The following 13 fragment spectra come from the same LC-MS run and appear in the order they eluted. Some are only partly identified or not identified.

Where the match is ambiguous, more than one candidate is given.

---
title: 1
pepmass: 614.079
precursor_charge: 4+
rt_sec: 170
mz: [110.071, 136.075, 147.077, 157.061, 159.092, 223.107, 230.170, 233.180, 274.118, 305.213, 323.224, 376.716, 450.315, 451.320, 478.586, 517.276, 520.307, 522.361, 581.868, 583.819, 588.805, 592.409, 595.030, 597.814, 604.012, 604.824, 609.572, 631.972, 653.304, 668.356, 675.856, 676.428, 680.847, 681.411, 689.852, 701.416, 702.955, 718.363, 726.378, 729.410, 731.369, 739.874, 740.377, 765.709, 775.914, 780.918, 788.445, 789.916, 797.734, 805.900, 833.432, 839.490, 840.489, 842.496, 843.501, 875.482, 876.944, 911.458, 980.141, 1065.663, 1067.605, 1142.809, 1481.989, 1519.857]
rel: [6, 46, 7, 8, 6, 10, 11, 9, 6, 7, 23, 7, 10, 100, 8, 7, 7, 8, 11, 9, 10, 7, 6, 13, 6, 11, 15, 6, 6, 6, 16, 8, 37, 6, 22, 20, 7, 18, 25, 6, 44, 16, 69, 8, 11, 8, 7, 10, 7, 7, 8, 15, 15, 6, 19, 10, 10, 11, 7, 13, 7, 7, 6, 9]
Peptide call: [+304.2071]-SQSWSR[+14.0157]GSPSTVSSSYK[+304.2071]
Certainty: 80%
Other candidates: -
Peak identities: 136.075 [imm Y] | 159.092 [imm W] | 274.118 [internal SW] | 305.213 [intact tag] | 451.320 [y(1)+] | 517.276 [b(6)-NH3++] | 520.307 [b(2)+] | 588.805 [b(8)-H2O++] | 597.814 [b(8)++] | 609.572 [precursor-H2O++++] | 680.847 [b(10)-H2O++] | 689.852 [b(10)++] | 701.416 [y(3)+] | 731.369 [b(11)-H2O++] | 740.377 [b(11)++] | 780.918 [b(12)-H2O++] | 788.445 [y(4)+] | 789.916 [b(12)++] | 833.432 [b(13)++] | 875.482 [y(5)+] | 876.944 [b(14)++] | 911.458 [b(15)-H2O++]

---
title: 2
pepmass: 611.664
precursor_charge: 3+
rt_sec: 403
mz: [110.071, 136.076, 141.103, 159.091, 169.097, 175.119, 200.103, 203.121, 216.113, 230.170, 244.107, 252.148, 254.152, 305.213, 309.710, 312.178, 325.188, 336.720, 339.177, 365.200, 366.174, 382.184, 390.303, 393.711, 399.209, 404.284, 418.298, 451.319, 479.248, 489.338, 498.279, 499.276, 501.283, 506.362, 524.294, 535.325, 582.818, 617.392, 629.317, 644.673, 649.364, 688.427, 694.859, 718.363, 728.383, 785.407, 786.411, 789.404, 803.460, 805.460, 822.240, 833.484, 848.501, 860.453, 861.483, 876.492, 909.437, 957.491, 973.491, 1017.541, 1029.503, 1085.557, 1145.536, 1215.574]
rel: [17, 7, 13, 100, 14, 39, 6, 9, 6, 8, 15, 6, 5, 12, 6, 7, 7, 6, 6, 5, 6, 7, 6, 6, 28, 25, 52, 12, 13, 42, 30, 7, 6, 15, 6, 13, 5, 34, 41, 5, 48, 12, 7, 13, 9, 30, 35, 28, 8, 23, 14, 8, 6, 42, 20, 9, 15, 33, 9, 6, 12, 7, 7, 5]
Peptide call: [+304.2071]-VMNVGAPAAGMNAAVR
Certainty: 99%
Other candidates: -
Peak identities: 175.119 [y(1)+] | 200.103 [internal AAG] | 305.213 [intact tag] | 325.188 [internal VGAP] | 404.284 [b(1)+] | 479.248 [y(10)++] | 535.325 [b(2)+] | 649.364 [b(3)+] | 718.363 [y(7)+] | 789.404 [y(8)+] | 805.460 [b(5)+] | 848.501 [a(6)+] | 860.453 [y(9)+] | 876.492 [b(6)+] | 957.491 [y(10)+] | 1085.557 [y(12)+]

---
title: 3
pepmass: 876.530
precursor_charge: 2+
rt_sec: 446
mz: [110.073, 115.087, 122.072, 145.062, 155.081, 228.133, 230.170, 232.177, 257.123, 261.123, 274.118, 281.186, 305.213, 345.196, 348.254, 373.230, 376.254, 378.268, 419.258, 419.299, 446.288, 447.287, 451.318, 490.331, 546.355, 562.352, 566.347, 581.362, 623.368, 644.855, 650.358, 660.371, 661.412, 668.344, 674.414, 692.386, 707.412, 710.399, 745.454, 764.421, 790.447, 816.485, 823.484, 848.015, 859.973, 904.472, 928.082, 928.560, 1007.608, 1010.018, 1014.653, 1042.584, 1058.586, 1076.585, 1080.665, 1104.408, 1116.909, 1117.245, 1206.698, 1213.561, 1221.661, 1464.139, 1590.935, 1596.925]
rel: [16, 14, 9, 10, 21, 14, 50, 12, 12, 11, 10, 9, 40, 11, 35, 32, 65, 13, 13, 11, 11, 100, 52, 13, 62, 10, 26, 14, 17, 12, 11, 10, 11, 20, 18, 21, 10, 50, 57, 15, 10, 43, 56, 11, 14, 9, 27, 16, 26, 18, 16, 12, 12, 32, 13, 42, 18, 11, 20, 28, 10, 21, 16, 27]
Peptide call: [+304.2071]-AAVQAAILSGDK[+304.2071]
Certainty: 99%
Other candidates: -
Peak identities: 145.062 [internal SG] | 228.133 [internal VQ] | 305.213 [intact tag] | 348.254 [a(1)+] | 376.254 [b(1)+] | 419.299 [a(2)+] | 447.287 [b(2)+] | 451.318 [y(1)+] | 546.355 [b(3)+] | 566.347 [y(2)+] | 623.368 [y(3)+] | 674.414 [b(4)+] | 692.386 [y(4)-H2O+] | 710.399 [y(4)+] | 745.454 [b(5)+] | 816.485 [b(6)+] | 823.484 [y(5)+] | 1007.608 [y(7)+] | 1206.698 [y(9)+]

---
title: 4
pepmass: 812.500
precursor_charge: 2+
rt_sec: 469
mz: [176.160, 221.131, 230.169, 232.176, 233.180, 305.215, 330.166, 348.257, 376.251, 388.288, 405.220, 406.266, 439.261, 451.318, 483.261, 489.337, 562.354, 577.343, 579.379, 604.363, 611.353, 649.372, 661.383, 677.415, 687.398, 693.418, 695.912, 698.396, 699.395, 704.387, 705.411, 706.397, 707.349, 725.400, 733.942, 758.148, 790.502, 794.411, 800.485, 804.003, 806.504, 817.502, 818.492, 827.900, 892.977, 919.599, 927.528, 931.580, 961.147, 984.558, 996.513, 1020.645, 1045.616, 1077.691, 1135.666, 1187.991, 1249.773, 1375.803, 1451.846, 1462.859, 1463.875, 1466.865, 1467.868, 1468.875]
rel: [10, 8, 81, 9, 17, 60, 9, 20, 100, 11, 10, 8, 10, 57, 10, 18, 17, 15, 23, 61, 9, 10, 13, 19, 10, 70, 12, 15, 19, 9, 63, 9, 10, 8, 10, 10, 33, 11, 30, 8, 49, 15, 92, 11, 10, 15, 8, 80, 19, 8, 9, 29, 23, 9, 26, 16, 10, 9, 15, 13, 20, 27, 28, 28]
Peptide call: [+304.2071]-AIDTIINQK[+304.2071]
Certainty: 99%
Other candidates: -
Peak identities: 305.215 [intact tag] | 330.166 [internal IDT] | 348.257 [a(1)+] | 376.251 [b(1)+] | 451.318 [y(1)+] | 489.337 [b(2)+] | 562.354 [y(2)-NH3+] | 579.379 [y(2)+] | 604.363 [b(3)+] | 677.415 [a(4)+] | 687.398 [b(4)-H2O+] | 693.418 [y(3)+] | 705.411 [b(4)+] | 790.502 [a(5)+] | 800.485 [b(5)-H2O+] | 806.504 [y(4)+] | 818.492 [b(5)+] | 919.599 [y(5)+] | 931.580 [b(6)+] | 1020.645 [y(6)+] | 1045.616 [b(7)+] | 1135.666 [y(7)+]

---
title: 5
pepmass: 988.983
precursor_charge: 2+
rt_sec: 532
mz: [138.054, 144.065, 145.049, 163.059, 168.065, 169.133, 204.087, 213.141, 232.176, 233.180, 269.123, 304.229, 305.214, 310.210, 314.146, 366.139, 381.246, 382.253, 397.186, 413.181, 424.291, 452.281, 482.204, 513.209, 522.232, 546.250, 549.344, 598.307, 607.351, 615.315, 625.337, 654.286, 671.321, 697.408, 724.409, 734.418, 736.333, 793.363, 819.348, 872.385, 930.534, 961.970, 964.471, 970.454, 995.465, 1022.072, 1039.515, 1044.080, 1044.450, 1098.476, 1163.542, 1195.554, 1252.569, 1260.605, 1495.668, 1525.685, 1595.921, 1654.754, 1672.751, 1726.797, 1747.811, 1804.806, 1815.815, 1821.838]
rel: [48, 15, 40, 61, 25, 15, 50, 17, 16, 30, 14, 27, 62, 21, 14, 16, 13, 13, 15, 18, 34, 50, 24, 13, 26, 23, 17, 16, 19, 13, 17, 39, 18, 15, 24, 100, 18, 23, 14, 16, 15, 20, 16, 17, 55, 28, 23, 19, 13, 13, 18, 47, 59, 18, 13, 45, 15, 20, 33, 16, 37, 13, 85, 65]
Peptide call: [+304.2071]-FSWGAEGQRPGFGYGG
Certainty: 75%
Other candidates: -
Peak identities: 305.214 [intact tag] | 397.186 [y(8)-NH3++] | 424.291 [a(1)+] | 452.281 [b(1)+] | 522.232 [internal PGFGY] | 654.286 [y(7)+] | 793.363 [y(8)-NH3+] | 995.465 [y(10)+] | 1039.515 [b(7)+] | 1195.554 [y(12)+] | 1252.569 [y(13)+] | 1525.685 [y(15)+]

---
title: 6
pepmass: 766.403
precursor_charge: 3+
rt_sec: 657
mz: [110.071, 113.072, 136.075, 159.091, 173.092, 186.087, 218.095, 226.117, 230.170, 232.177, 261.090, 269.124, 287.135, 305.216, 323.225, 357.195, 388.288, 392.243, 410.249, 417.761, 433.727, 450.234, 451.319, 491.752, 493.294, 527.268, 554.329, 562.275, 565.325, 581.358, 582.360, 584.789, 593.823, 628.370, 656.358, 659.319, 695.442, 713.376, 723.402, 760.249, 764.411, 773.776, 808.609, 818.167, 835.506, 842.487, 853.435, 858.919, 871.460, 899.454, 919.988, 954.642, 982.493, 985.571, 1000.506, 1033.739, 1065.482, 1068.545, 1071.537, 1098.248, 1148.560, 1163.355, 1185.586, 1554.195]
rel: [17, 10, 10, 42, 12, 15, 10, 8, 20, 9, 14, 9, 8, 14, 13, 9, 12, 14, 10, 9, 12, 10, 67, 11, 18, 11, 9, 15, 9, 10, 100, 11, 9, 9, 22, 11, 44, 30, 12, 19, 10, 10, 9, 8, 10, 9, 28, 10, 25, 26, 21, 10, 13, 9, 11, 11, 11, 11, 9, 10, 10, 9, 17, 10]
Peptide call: [+304.2071]-STYGWTAN[+0.9840]MERIMK[+304.2071]
Certainty: 75%
Other candidates: [+304.2071]-STYGWTANMERIMK[+304.2071] as its M+1 isotope (confidence 15%)
A deamidated peptide is hard to tell from a heavier isotope of the unmodified one.
Peak identities, assuming the first: 136.075 [imm Y] | 159.091 [imm W] | 173.092 [internal TA] | 261.090 [internal ME] | 305.216 [intact tag] | 392.243 [b(1)+] | 417.761 [y(4)-NH3++] | 451.319 [y(1)+] | 493.294 [b(2)+] | 565.325 [y(2)-NH3+] | 582.360 [y(2)+] | 628.370 [a(3)+] | 656.358 [b(3)+] | 695.442 [y(3)+] | 713.376 [b(4)+] | 871.460 [a(5)+] | 899.454 [b(5)+] | 982.493 [b(6)-H2O+] | 1000.506 [b(6)+] | 1071.537 [b(7)+]

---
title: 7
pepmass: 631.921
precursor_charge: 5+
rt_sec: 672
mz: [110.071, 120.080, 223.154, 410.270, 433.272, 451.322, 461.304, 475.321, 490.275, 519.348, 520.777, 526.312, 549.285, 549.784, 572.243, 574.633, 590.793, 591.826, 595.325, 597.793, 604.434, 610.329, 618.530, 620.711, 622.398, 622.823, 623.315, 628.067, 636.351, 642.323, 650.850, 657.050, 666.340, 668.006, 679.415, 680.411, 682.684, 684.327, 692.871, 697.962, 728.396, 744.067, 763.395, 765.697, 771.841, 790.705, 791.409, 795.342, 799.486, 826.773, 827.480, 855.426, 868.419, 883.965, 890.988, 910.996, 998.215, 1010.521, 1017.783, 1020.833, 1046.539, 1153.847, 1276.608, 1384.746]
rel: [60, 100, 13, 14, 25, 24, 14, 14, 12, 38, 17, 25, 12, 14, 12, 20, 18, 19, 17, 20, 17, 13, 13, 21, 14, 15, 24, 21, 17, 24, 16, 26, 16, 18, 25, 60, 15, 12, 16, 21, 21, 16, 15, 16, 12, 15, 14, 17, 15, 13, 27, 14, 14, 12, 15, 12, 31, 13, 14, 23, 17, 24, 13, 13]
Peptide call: no confident match

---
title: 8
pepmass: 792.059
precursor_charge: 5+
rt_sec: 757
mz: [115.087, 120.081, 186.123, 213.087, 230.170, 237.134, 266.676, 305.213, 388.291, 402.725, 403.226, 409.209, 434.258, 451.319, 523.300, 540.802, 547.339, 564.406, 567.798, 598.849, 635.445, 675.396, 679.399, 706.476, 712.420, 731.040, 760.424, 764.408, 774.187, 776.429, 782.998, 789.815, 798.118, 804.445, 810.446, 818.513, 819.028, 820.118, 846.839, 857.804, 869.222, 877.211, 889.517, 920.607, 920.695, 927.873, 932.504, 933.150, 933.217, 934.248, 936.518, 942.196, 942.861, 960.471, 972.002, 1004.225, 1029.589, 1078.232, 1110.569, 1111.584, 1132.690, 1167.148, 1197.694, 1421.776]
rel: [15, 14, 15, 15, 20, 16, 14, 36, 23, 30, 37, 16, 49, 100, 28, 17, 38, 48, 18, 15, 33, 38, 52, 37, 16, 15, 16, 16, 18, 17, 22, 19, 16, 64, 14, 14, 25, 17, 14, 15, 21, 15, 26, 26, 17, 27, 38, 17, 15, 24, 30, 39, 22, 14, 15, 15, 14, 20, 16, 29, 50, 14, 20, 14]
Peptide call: [+304.2071]-ELQEQLARQQ[+0.9840]VHVELDVAK[+304.2071]PDLTAALK[+304.2071]
Certainty: 45%
Other candidates: [+304.2071]-ELQEQLARQ[+0.9840]QVHVELDVAK[+304.2071]PDLTAALK[+304.2071] (confidence 45%)
Peak identities, assuming the first: 305.213 [intact tag] | 434.258 [b(1)+] | 451.319 [y(1)+] | 547.339 [b(2)+] | 564.406 [y(2)+] | 635.445 [y(3)+] | 675.396 [b(3)+] | 706.476 [y(4)+] | 782.998 [y(9)++] | 804.445 [b(4)+] | 818.513 [y(10)++] | 920.607 [y(6)+] | 932.504 [b(5)+] | 942.196 [b(19)+++] | 1111.584 [b(16)++] | 1132.690 [y(8)+]

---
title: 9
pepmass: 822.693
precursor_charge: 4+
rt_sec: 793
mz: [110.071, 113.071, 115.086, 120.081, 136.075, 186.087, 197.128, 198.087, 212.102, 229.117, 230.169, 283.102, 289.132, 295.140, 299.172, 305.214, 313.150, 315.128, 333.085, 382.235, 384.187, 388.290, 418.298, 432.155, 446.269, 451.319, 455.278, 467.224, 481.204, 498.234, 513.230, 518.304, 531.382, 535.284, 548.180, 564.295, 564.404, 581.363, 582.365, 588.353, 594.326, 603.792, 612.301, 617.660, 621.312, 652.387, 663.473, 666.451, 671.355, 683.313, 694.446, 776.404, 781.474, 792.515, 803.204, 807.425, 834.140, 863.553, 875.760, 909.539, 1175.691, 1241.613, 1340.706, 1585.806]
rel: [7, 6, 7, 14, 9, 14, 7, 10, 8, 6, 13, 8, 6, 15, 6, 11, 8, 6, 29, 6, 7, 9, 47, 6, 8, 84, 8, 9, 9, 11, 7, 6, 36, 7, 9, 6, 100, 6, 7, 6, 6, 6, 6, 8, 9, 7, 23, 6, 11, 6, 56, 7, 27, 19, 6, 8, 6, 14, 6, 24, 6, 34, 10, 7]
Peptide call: [+304.2071]-ILYSQC[+57.0215]GDVMRALGQN[+0.9840]PTNAEVLK[+304.2071] as its M+1 isotope
Certainty: 55%
Other candidates: [+304.2071]-ILYSQC[+57.0215]GDVMRALGQNPTNAEVLK[+304.2071] as its M+2 isotope (confidence 20%); [+304.2071]-ILYSQC[+57.0215]GDVMRALGQ[+0.9840]NPTNAEVLK[+304.2071] as its M+1 isotope (confidence 15%)
A deamidated peptide is hard to tell from a heavier isotope of the unmodified one.
Peak identities, assuming the first: 136.075 [imm Y] | 186.087 [internal GQ] | 229.117 [internal EV] | 295.140 [internal PTN-H2O] | 299.172 [internal LGQ] | 305.214 [intact tag] | 313.150 [internal PTN] | 315.128 [internal NAE] | 333.085 [internal C[+57.0215]GD] | 384.187 [internal PTNA] | 418.298 [b(1)+] | 432.155 [internal C[+57.0215]GDV] | 451.319 [y(1)+] | 513.230 [internal PTNAE] | 531.382 [b(2)+] | 564.404 [y(2)+] | 588.353 [y(8)++] | 612.301 [internal PTNAEV] | 663.473 [y(3)+] | 666.451 [a(3)+] | 694.446 [b(3)+] | 781.474 [b(4)+] | 792.515 [y(4)+] | 863.553 [y(5)+] | 909.539 [b(5)+] | 1175.691 [y(8)+] | 1241.613 [b(8)+]

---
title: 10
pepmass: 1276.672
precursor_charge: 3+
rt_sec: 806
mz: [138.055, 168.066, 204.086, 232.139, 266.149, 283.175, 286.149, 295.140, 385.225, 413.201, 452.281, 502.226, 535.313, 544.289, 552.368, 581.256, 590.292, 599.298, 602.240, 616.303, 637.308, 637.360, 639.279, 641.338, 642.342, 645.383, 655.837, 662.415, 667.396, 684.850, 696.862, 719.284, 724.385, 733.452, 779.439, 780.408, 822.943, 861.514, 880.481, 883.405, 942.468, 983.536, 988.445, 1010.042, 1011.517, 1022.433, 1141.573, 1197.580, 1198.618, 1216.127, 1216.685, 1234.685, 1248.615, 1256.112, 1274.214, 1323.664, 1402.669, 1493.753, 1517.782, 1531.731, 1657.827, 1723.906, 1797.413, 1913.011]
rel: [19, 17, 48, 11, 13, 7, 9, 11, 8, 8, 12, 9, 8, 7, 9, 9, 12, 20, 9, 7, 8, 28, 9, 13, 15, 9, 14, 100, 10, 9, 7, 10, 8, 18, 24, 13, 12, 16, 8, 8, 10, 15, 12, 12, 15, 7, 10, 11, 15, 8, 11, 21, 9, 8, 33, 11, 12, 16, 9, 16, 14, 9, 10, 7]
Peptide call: [+304.2071]-FGQAATMEGIGAIGGTPPAFN[+0.9840]RAAPGAEFAPNK[+304.2071] as its M+2 isotope
Certainty: 65%
Other candidates: [+304.2071]-FGQAATMEGIGAIGGTPPAFNRAAPGAEFAPNK[+304.2071] as its M+3 isotope (confidence 20%)
A deamidated peptide is hard to tell from a heavier isotope of the unmodified one.
Peak identities, assuming the first: 266.149 [internal PPA] | 452.281 [b(1)+] | 502.226 [internal PGAEF] | 637.360 [b(3)+] | 645.383 [y(3)-NH3+] | 662.415 [y(3)+] | 733.452 [y(4)+] | 779.439 [b(5)+] | 880.481 [b(6)+] | 1011.517 [b(7)+] | 1197.580 [b(9)+] | 1234.685 [y(9)+]

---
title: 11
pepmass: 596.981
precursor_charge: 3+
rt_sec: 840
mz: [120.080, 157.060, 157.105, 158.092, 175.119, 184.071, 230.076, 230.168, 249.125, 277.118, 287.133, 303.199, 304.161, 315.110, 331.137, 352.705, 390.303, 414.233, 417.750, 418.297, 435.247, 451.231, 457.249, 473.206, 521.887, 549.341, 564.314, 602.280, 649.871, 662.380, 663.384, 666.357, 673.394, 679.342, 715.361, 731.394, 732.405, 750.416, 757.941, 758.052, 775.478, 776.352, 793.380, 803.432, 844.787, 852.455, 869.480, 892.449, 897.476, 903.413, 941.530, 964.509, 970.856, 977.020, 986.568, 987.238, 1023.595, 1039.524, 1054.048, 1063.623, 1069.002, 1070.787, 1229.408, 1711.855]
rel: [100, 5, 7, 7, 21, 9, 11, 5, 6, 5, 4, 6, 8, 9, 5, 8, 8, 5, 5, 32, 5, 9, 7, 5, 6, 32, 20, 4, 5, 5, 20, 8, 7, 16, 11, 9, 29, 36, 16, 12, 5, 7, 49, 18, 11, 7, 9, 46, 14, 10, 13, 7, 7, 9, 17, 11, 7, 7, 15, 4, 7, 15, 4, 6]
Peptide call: [+304.2071]-IMNSFVNDIFER
Certainty: 99%
Other candidates: -
Peak identities: 120.080 [imm F] | 158.092 [y(1)-NH3+] | 175.119 [y(1)+] | 230.076 [internal ND] | 249.125 [internal FE-CO] | 277.118 [internal FE] | 287.133 [y(2)-NH3+] | 304.161 [y(2)+] | 390.303 [a(1)+] | 418.297 [b(1)+] | 451.231 [y(3)+] | 549.341 [b(2)+] | 564.314 [y(4)+] | 663.384 [b(3)+] | 679.342 [y(5)+] | 732.405 [b(4)-H2O+] | 750.416 [b(4)+] | 776.352 [y(6)-NH3+] | 793.380 [y(6)+] | 892.449 [y(7)+] | 897.476 [b(5)+] | 1039.524 [y(8)+]

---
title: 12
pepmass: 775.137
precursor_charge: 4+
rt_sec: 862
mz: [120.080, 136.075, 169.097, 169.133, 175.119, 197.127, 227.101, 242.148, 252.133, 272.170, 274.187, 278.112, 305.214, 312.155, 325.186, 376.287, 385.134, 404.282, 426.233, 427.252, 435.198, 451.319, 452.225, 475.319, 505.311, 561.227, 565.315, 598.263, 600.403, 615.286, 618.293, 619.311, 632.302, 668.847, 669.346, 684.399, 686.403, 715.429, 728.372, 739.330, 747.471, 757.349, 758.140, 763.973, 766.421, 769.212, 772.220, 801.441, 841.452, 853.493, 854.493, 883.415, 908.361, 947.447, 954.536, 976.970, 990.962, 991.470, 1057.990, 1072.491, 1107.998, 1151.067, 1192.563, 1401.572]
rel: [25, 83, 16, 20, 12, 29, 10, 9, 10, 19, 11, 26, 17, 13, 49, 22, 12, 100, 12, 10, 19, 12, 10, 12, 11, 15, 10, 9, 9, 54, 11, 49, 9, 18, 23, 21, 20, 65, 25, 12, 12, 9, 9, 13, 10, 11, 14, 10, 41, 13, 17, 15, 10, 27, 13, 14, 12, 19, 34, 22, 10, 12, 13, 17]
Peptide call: [+304.2071]-VPVDPATYGQFYGGDSYIILYNYR with a sodium ion in place of a proton (+21.982 Da) (unlocalised)
Certainty: 90%
Other candidates: -
Peak identities: 120.080 [imm F] | 136.075 [imm Y] | 169.097 [internal PA] | 169.133 [internal PV-CO] | 175.119 [y(1)+] | 197.127 [internal PV] | 278.112 [internal YN] | 305.214 [intact tag] | 312.155 [internal PVD] | 376.287 [a(1)+] | 404.282 [b(1)+] | 435.198 [y(3)-NH3+] | 452.225 [y(3)+] | 598.263 [y(4)-NH3+] | 600.403 [b(3)+] | 615.286 [y(4)+] | 715.429 [b(4)+] | 728.372 [y(5)+] | 841.452 [y(6)+] | 883.415 [y(14)++] | 947.447 [y(15)++] | 954.536 [y(7)+] | 1107.998 [y(18)++]

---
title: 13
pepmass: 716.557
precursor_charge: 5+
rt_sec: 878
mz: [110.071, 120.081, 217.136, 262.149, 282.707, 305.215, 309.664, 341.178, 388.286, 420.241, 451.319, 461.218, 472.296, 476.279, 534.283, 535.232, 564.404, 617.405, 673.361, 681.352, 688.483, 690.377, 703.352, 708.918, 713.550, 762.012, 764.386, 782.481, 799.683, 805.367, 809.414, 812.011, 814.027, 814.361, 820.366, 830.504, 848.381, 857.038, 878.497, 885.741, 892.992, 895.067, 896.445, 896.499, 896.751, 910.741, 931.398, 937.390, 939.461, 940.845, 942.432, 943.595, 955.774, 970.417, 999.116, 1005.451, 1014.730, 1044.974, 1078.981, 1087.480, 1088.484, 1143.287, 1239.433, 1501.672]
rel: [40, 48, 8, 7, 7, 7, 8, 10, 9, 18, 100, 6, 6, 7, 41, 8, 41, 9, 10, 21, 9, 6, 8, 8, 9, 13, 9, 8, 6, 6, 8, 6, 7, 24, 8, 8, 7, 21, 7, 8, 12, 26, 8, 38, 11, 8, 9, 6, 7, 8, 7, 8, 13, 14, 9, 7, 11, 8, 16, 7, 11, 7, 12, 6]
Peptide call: [+304.2071]-DNFQETMEAMHIMGFSHEEILSMLK[+304.2071] as its M+2 isotope
Certainty: 90%
Other candidates: -
Peak identities: 110.071 [imm H] | 120.081 [imm F] | 282.707 [y(2)++] | 305.215 [intact tag] | 420.241 [b(1)+] | 451.319 [y(1)+] | 534.283 [b(2)+] | 564.404 [y(2)+] | 681.352 [b(3)+] | 782.481 [y(4)+] | 809.414 [b(4)+] | 814.027 [b(18)+++] | 814.361 [b(18)+++ M+1] | 857.038 [b(19)+++] | 1078.981 [b(16)-NH3++] | 1087.480 [b(16)++] | 1501.672 [b(10)+]

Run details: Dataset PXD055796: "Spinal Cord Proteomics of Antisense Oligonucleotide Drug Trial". Source species: Homo sapiens. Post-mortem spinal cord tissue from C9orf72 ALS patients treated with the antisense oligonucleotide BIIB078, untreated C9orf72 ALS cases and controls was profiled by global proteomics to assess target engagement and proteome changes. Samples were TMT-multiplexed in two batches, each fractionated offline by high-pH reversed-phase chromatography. Cleaved with trypsin. Fragmentation was carried out by HCD, with Orbitrap Astral as the instrument.